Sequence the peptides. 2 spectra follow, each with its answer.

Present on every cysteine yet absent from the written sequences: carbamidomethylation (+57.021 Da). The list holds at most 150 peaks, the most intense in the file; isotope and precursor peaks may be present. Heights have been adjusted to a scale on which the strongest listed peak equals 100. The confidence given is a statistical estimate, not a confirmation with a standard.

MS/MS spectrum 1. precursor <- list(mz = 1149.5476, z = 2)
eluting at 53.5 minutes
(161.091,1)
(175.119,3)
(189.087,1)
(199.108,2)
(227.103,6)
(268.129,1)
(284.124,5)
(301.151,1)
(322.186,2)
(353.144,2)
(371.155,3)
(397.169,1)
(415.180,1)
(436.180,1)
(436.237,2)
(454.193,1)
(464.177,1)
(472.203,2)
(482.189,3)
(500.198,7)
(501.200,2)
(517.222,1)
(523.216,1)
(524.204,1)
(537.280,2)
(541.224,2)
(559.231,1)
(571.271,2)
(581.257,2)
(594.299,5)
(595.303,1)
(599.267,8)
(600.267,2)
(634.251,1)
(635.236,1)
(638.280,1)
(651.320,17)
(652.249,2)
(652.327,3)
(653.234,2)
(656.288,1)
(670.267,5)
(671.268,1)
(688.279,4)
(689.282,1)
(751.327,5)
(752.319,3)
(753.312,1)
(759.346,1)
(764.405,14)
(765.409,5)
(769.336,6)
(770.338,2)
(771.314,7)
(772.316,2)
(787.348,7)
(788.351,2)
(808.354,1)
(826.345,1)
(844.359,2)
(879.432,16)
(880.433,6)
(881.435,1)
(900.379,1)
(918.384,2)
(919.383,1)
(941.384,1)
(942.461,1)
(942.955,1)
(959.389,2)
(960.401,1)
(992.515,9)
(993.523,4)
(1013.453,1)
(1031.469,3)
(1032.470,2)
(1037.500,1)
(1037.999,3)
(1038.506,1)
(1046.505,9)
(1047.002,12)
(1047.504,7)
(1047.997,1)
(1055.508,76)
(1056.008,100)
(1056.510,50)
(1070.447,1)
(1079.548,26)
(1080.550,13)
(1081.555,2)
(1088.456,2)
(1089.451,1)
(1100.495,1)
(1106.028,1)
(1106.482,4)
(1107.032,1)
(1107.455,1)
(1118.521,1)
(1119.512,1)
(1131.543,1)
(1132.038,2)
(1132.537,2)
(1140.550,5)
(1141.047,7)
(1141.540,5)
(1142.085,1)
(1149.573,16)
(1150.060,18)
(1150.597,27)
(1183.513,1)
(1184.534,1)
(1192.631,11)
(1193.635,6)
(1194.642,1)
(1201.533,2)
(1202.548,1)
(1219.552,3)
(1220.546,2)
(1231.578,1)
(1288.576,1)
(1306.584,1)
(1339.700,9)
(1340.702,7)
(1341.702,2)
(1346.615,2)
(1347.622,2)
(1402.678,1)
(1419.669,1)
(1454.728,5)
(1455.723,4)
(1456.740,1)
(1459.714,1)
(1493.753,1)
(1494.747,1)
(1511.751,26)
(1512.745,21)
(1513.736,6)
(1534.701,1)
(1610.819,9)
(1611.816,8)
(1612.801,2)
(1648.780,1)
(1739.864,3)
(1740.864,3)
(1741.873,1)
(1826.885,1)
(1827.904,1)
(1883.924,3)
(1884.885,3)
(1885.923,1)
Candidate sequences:
- STPEGSEVGDFLSLDLGGTNFR (prob. 99%)
Calculated mass: 2297.0812 Da | Matched intensity: 80% | Backbone bonds with an ion: 19 of 21 | Neutral mass: 2297.081 Da
Annotated peaks: 161.091 = a2, 175.119 = y1, 189.087 = b2, 199.108 = internal-TP, 227.103 = internal-PE, 268.129 = b3-H2O, 284.124 = internal-PEG, 322.186 = y2, 371.155 = internal-PEGS, 397.169 = b4-H2O, 415.180 = b4, 454.193 = b5-H2O, 472.203 = b5, 500.198 = internal-PEGSE, 501.200 = internal-PEGSE 13C, 537.280 = y4, 541.224 = b6-H2O, 559.231 = b6, 594.299 = y5, 595.303 = y5 13C, 599.267 = internal-PEGSEV, 600.267 = internal-PEGSEV 13C, 651.320 = y6, 652.327 = y6 13C, 670.267 = b7-H2O, 671.268 = b7-H2O 13C, 688.279 = b7, 689.282 = b7 13C, 764.405 = y7, 765.409 = y7 13C, 769.336 = b8-H2O, 770.338 = b8-H2O 13C, 787.348 = b8, 788.351 = b8 13C, 844.359 = b9, 879.432 = y8, 880.433 = y8 13C, 881.435 = y8 13C2, 941.384 = b10-H2O, 942.461 = y18++, 942.955 = y18++ 13C, 959.389 = b10, 960.401 = b10 13C, 992.515 = y9, 993.523 = y9 13C, 1046.505 = y20-H2O++, 1047.002 = y20-H2O++ 13C, 1047.504 = y20-H2O++ 13C2, 1047.997 = y20-H2O++ 13C3, 1055.508 = y20++, 1056.008 = y20++ 13C, 1056.510 = y20++ 13C2, 1079.548 = y10, 1080.550 = y10 13C, 1081.555 = y10 13C2, 1088.456 = b11-H2O, 1089.451 = b11-H2O 13C, 1106.028 = y21++, 1140.550 = parent-H2O++, 1141.047 = parent-H2O++ 13C, 1141.540 = parent-H2O++ 13C2, 1192.631 = y11, 1193.635 = y11 13C, 1194.642 = y11 13C2, 1201.533 = b12-H2O, 1219.552 = b12, 1220.546 = b12 13C, 1288.576 = b13-H2O, 1306.584 = b13, 1339.700 = y12, 1340.702 = y12 13C, 1341.702 = y12 13C2, 1419.669 = b14, 1454.728 = y13, 1455.723 = y13 13C, 1493.753 = y14-H2O, 1494.747 = y14-H2O 13C, 1511.751 = y14, 1512.745 = y14 13C, 1513.736 = y14 13C2, 1534.701 = b15, 1610.819 = y15, 1611.816 = y15 13C, 1739.864 = y16, 1740.864 = y16 13C, 1741.873 = y16 13C2, 1826.885 = y17, 1827.904 = y17 13C, 1883.924 = y18

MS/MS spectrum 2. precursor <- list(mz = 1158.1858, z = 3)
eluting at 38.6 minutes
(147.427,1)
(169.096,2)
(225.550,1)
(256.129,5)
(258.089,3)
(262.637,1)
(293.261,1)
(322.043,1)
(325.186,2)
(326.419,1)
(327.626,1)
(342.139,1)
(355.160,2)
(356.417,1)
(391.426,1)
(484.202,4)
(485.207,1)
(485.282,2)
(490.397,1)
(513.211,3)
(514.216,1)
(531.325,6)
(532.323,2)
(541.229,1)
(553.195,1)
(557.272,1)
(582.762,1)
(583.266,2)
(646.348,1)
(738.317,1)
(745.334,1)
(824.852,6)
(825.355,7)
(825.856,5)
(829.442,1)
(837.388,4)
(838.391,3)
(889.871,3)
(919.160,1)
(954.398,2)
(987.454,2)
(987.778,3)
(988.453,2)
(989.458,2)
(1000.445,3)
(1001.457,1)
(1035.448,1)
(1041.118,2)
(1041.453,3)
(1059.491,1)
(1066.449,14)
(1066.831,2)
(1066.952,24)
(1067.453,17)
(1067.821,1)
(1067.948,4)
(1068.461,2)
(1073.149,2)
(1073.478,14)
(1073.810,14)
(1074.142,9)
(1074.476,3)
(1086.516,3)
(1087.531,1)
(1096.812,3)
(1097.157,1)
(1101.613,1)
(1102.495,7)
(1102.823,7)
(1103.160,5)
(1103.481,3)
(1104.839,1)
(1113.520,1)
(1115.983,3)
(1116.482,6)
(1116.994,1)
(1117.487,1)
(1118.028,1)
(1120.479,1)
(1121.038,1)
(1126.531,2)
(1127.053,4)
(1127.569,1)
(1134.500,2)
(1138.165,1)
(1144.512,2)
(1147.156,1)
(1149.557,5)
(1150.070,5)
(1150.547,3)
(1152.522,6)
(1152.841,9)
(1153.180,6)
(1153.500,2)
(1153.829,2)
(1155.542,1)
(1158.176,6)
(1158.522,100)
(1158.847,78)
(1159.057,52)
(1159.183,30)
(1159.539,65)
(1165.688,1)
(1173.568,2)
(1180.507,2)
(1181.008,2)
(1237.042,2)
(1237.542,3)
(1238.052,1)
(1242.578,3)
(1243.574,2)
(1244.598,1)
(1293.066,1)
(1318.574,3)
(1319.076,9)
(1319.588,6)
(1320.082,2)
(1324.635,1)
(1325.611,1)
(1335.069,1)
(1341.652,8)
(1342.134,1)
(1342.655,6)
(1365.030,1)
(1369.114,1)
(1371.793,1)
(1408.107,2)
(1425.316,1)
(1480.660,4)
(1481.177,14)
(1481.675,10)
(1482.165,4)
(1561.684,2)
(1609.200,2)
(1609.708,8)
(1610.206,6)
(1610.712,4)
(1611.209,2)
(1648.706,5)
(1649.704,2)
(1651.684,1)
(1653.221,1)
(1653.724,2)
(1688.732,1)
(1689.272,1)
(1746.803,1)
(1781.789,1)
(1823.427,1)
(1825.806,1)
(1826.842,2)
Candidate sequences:
- PASPCPQVYLEVPQEEPEEEEEEMDVREK (prob. 90%)
Calculated mass: 3471.5334 Da | Matched intensity: 27% | Backbone bonds with an ion: 13 of 28 | Neutral mass: 3471.536 Da
Annotated peaks: 169.096 = b2, 256.129 = b3, 325.186 = internal-PQV, 355.160 = internal-PQE, 484.202 = internal-PQEE, 485.207 = internal-PQEE 13C, 513.211 = b5, 514.216 = b5 13C, 531.325 = y4, 532.323 = y4 13C, 582.762 = y9++, 583.266 = y9++ 13C, 646.348 = y5, 738.317 = b7, 745.334 = internal-PCPQVY, 824.852 = y13++, 825.355 = y13++ 13C, 825.856 = y13++ 13C2, 837.388 = b8, 838.391 = b8 13C, 1000.445 = b9, 1001.457 = b9 13C, 1066.449 = y17++, 1066.952 = y17++ 13C, 1067.453 = y17++ 13C2, 1067.948 = y17++ 13C3, 1113.520 = b10, 1115.983 = y18++, 1116.482 = y18++ 13C, 1116.994 = y18++ 13C2, 1117.487 = y18++ 13C3, 1152.522 = parent-NH3+++, 1158.176 = parent+++, 1180.507 = y19++, 1181.008 = y19++ 13C, 1237.042 = y20++, 1237.542 = y20++ 13C, 1238.052 = y20++ 13C2, 1242.578 = b11, 1243.574 = b11 13C, 1318.574 = y21++, 1319.076 = y21++ 13C, 1319.588 = y21++ 13C2, 1320.082 = y21++ 13C3, 1324.635 = b12-NH3, 1341.652 = b12, 1342.655 = b12 13C, 1480.660 = y24++, 1609.200 = y26++, 1648.706 = y13, 1649.704 = y13 13C

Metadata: MS2 fragmentation method: HCD. The sample consists of synthetic peptides.